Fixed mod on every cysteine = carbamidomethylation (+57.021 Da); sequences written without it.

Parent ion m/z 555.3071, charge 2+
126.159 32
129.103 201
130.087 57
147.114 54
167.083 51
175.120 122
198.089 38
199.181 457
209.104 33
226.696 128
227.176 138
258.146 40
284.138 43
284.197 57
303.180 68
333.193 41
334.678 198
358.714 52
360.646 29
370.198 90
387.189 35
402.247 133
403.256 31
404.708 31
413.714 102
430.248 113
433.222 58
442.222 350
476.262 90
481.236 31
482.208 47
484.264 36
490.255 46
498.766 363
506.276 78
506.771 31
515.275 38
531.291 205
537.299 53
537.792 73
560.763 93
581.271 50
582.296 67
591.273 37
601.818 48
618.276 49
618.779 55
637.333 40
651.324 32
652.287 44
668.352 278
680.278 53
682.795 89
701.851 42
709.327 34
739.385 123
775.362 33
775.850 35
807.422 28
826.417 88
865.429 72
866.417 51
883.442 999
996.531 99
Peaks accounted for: y1 175.120 | y2 303.180 | y3 402.247 | y4 531.291 | y5 668.352 | y5++ 334.678 | y6 739.385 | y6++ 370.198 | y7 826.417 | y7++ 413.714 | y8 883.442 | y8++ 442.222 | y9 996.531 | y9++ 498.766 | b2 227.176 | b3 284.197 | y5-NH3 651.324 | y7-H2O++ 404.708 | y8-H2O 865.429 | y8-NH3 866.417 | y8-H2O++ 433.222 | y9-NH3++ 490.255 | a2 199.181 | int. AH 209.104 | int. LGS 258.146
Candidates:
1. LLGSAHEVQR | 0.99
Error: +0.7 ppm
Bond coverage: 9 of 9
Termini: one end was not made by the enzyme

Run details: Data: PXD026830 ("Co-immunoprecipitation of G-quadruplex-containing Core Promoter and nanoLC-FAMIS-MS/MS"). Material from Homo sapiens was analysed. Sample details: strain: HEK293T; material: nuclear extract; extract: pull-down with biotinylated G4-containing core promoter DNA; treatment: vehicle (DMSO). Enzyme: trypsin. Instrument = Orbitrap Exploris 480; fragmentation = HCD.